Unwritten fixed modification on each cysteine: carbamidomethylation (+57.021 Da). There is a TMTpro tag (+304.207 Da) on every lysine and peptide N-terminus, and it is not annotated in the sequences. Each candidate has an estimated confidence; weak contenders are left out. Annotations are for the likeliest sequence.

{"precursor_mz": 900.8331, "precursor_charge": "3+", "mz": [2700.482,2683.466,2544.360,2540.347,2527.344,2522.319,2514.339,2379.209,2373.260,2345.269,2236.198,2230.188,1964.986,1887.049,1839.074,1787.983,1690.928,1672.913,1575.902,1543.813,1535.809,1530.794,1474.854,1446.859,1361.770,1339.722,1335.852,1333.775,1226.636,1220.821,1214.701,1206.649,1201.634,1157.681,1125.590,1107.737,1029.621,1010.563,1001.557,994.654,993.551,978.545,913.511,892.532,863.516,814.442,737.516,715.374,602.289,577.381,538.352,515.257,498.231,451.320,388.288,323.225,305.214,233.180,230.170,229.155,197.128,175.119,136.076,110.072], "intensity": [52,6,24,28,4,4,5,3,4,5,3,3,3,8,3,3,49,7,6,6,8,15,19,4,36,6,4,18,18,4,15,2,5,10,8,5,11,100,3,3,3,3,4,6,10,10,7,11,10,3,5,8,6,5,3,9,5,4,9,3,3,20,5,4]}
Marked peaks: 175.119 = y1 | 515.257 = y4 | 602.289 = y5 | 715.374 = y6 | 814.442 = y7 | 913.511 = y8 | 1010.563 = y9 | 1125.590 = y10 | 1226.636 = y11 | 1339.722 = y12 | 1543.813 = y14 | 737.516 = b1 | 1029.621 = b3 | 1157.681 = b4 | 1214.701 = b5 | 1361.770 = b6 | 1474.854 = b7 | 1575.902 = b8 | 1690.928 = b9 | 1787.983 = b10 | 1887.049 = b11 | 498.231 = y4-NH3 | 1672.913 = b9-H2O | 1333.775 = a6 | 1446.859 = a7 | 2700.482 = p | 197.128 = internal PV | 136.076 = imm Y | 305.214 = whole tag
What it could be:
- KYEQGFITDPVVLSPQDR (99%)
Modifications: only the fixed ones; Chemical formula: C110[13C]14H196N26[15N]4O36; Calculated mass: 2699.4780 Da; Error: -0.2 ppm; Bonds covered: 14 of 17; Organism: Python bivittatus; Measured neutral mass: 2699.477 Da

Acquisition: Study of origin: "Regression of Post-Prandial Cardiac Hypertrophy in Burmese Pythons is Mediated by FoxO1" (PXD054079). The biological source of the sample is Python bivittatus. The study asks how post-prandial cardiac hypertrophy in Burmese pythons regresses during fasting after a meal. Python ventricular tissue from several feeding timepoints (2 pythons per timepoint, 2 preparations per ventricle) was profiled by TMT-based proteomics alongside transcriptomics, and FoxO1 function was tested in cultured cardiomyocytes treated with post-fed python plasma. Sample conditions: material: heart ventricle tissue; mixed: pooled feeding timepoints (TMT multiplex). Protease for the digest: trypsin. Acquisition instrument: Q Exactive HF-X. Peaks come from MaxQuant's processed lists, in which most multiply charged fragments are given as 1+.